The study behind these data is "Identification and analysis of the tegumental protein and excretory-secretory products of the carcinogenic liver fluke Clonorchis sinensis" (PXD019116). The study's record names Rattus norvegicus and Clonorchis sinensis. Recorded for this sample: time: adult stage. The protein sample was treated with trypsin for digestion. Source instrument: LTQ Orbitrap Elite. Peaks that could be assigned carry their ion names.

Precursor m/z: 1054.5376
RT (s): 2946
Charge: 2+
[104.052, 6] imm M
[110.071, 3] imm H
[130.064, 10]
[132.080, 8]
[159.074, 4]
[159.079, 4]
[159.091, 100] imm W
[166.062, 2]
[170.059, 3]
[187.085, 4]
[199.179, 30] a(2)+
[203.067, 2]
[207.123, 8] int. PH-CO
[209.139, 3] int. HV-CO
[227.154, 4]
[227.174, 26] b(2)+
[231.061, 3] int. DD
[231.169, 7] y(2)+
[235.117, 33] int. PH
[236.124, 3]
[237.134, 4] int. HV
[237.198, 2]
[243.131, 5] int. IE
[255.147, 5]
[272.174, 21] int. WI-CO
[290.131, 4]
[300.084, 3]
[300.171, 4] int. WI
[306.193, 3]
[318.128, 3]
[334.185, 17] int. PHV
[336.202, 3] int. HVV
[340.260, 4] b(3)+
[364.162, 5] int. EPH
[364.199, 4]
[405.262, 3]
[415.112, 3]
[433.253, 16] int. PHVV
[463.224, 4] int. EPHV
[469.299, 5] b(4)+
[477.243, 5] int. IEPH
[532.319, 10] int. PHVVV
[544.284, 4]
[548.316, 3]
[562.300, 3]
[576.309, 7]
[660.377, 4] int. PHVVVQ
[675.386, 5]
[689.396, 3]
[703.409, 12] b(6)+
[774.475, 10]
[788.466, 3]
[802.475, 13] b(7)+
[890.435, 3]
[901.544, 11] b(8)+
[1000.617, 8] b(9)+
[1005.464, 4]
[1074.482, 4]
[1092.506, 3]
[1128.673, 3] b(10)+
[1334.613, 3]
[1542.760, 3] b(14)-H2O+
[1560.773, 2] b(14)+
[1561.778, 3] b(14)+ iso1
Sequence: LIIEPHVVVQDDDSMWIV
Estimated confidence: 99%
Modified residues: none
Formula: C96H150N22O29S
Calculated mass: 2107.0660 Da
Error: -2.5 ppm
Intensity explained: 75%
From protein: Cystathionine beta-synthase (CSKR_113696, A0A8T1MXP9)
Protein positions: 474-491
Organism: Clonorchis sinensis
Observed mass: 2107.061 Da
Specificity: one end was not made by the enzyme